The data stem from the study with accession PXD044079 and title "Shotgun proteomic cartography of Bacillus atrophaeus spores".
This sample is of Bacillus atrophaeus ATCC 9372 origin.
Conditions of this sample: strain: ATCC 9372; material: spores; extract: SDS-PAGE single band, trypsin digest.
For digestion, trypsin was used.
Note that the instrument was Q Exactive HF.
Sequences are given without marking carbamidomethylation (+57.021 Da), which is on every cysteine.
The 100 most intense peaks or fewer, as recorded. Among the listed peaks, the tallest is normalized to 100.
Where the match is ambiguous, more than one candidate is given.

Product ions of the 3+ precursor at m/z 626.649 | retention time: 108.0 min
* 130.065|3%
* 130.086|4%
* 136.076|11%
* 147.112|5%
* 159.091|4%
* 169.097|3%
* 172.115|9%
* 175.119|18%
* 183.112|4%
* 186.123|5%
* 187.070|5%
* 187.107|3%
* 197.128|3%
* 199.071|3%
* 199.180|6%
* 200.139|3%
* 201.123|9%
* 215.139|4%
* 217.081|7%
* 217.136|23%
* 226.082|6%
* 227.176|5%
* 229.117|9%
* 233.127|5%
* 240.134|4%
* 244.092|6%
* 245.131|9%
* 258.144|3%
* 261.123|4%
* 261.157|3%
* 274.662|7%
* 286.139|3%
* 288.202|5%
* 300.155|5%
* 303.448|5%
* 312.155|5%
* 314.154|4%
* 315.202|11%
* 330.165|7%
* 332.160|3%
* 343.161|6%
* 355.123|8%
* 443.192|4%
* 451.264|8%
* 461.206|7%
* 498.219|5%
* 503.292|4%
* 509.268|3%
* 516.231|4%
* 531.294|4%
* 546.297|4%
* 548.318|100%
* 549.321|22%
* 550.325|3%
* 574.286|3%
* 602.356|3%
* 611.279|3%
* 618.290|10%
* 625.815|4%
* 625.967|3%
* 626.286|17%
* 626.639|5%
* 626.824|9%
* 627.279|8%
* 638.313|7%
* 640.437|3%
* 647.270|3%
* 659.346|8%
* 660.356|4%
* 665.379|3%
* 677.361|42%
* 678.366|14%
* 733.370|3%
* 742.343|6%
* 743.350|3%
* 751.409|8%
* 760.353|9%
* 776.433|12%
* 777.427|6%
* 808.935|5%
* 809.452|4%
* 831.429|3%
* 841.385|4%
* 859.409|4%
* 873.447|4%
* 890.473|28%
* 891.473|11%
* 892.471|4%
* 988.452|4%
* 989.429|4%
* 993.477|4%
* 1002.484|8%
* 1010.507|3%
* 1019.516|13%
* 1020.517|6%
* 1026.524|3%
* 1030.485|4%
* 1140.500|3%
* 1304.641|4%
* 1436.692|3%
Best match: MLSEIGEVENVEPYIR
Confidence: 0.99
Monoisotopic mass: 1876.9241 Da
Cleavages seen: 13 of 15
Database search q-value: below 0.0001
Protein: Citrate synthase (BATR1942_12355, A0ABM5LZZ4)
Protein positions: 228-243
Taxon: Bacillus atrophaeus
Precursor neutral mass: 1876.925 Da
Assigned peaks: 136.076 is immonium Y, 175.119 is y1, 183.112 is internal LS-H2O, 187.070 is internal GE, 199.071 is internal SE-H2O, 201.123 is internal LS, 217.081 is internal SE, 217.136 is a2, 226.082 is internal EN-H2O, 229.117 is internal EV, 233.127 is internal PY-CO, 244.092 is internal EN, 245.131 is b2, 261.123 is internal PY, 274.662 is y4(2+), 286.139 is internal GEV, 288.202 is y2, 300.155 is internal EIG, 312.155 is internal LSE-H2O, 314.154 is b3-H2O, 330.165 is internal LSE, 332.160 is b3, 343.161 is internal VEN, 443.192 is b4-H2O, 451.264 is y3, 461.206 is b4, 531.294 is y4-NH3, 546.297 is a5, 548.318 is y4, 549.321 is y4+i, 550.325 is y4+2i, 574.286 is b5, 659.346 is y5-H2O, 677.361 is y5, 678.366 is y5+i, 742.343 is b7-H2O, 743.350 is b7-H2O+i, 760.353 is b7, 776.433 is y6, 873.447 is y7-NH3, 890.473 is y7, 891.473 is y7+i, 892.471 is y7+2i, 988.452 is b9, 1002.484 is y8-NH3, 1019.516 is y8, 1020.517 is y8+i, 1304.641 is y11